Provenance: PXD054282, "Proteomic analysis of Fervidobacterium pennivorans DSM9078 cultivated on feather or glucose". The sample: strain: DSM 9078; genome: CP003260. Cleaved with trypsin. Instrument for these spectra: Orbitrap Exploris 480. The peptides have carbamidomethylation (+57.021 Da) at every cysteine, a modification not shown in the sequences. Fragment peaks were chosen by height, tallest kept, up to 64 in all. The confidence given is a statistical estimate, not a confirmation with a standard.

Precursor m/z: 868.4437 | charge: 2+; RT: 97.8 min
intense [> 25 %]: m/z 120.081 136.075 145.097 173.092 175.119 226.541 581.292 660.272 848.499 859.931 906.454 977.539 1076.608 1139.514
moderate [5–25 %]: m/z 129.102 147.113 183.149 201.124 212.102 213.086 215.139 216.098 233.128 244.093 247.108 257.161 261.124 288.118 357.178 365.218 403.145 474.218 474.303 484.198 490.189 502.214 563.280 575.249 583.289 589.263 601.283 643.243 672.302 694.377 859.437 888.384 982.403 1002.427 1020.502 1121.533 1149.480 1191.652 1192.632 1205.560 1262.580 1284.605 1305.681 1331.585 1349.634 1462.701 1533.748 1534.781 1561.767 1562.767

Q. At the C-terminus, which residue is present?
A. Arginine [R].

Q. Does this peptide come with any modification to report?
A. Yes - cyclisation to pyroglutamate on the N-terminus.

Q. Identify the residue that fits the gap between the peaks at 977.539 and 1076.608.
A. The gap comes to 99.069. The residue that fits is valine (V), residue mass 99.068.

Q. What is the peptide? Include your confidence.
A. [Gln->pyro-Glu]-QYRNDVENFLSLVR, 0.99

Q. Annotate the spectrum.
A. y1 at 175.119 | y4 at 474.303 | y7 at 848.499 | y8 at 977.539 | y9 at 1076.608 | y11 at 1305.681 | b5 at 660.272 | b7 at 888.384 | b8 at 1002.427 | b9(2+) at 575.249 | b10 at 1262.580 | b12 at 1462.701 | b13 at 1561.767 | y2-17 at 257.161 | b5-17 at 643.243 | a2 at 247.108 | parent-18(2+) at 859.437 | parent-17(2+) at 859.931 | int. LS at 201.124 | int. EN-28 at 216.098 | int. EN at 244.093 | immonium F at 120.081 | immonium Y at 136.075 | b13+i at 1562.767

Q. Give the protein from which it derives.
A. Iron only hydrogenase large subunit (Ferpe_0857, H9UBS8), residues 72 to 85.

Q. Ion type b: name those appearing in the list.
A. b5, b7, b8, b9, b10, b12 and b13.

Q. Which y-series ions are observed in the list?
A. y1, y4, y7, y8, y9 and y11.